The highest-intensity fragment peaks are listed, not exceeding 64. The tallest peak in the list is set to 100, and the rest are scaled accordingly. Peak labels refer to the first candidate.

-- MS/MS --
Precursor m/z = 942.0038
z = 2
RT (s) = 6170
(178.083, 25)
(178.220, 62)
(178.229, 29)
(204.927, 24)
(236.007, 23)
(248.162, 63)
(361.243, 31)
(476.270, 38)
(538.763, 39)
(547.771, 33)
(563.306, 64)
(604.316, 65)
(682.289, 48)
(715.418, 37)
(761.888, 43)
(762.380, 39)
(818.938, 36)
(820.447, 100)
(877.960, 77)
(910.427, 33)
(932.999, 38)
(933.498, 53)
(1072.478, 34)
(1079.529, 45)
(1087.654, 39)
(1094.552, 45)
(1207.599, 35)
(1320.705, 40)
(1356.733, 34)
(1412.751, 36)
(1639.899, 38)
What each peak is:
  248.162 y2
  361.243 y3
  476.270 y4
  538.763 b11-H2O²⁺
  547.771 b11²⁺
  563.306 y5
  604.316 b12²⁺
  761.888 b15²⁺
  820.447 y16²⁺
  877.960 y17²⁺
  910.427 b9
  932.999 precursor-H2O²⁺
  933.498 precursor-NH3²⁺
  1087.654 y10
  1094.552 b11
  1320.705 b13
  1412.751 y13
  1639.899 y16
Best candidate: KN[Deamidated]GGLGHMNIALLSDLTK, 0.99
Modified residues: deamidation on N2
Chemical formula: C81H139N23O26S
Calculated monoisotopic mass: 1881.9982 Da
Mass error: -2.8 ppm
Bond coverage: 11 of 17
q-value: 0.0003
Neutral mass: 1881.993 Da

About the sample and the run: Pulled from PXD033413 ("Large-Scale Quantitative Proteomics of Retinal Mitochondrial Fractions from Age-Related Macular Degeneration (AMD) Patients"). Sample origin: Homo sapiens. Sample details: material: retinal pigment epithelium, organelle-enriched fraction; clinical group: early AMD (Minnesota Grading System stage 2). The digestion used trypsin. What were the spectra measured on? Orbitrap Fusion Lumos.